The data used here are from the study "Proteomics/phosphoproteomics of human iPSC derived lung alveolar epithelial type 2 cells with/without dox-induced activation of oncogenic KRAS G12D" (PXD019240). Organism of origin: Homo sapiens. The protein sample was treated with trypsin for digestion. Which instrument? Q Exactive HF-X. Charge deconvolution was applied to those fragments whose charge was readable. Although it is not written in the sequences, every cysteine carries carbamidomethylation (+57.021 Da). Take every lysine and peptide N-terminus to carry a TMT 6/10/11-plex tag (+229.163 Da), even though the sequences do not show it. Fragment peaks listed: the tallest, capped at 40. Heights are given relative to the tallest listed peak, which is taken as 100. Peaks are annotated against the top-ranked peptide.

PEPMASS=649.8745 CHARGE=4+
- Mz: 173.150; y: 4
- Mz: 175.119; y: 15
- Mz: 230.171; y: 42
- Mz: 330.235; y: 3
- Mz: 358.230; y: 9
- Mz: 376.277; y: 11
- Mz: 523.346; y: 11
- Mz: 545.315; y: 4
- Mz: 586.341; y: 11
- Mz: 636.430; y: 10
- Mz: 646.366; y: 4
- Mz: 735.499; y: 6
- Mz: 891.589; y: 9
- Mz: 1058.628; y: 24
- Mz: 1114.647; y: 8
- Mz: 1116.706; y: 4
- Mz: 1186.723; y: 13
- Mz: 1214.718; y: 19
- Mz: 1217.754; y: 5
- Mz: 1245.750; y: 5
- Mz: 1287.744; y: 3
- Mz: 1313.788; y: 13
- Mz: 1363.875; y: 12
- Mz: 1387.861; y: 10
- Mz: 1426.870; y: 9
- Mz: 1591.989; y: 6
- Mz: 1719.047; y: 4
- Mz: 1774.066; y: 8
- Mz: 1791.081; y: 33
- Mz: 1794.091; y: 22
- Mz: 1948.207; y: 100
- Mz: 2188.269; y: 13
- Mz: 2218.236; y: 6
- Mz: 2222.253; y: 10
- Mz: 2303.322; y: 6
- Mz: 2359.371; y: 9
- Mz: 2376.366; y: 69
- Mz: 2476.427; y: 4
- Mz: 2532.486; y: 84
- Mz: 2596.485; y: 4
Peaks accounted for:
| m/z | ion |
|---|---|
| 175.119 | y(1) +R |
| 545.315 | b(3) +SVE |
| 646.366 | b(4) +T |
| 1116.706 | b(6) +LK |
| 1245.750 | b(7) +E |
| 1287.744 | y(10)-CH4SO |
| 2188.269 | b(14)-CH4SO |
| 1217.754 | a(7) |
| 2596.485 | parent |
| 230.171 | cleaved tag |
Possible identities:
#1 SVETLKEMIKSGM[Oxidation]NVAR (confidence 0.50)
#2 SVETLKEM[Oxidation]IKSGMNVAR (confidence 0.40)
Too few site-determining ions to place the modification firmly.
From protein: Pyruvate kinase PKM (PKM, P14618)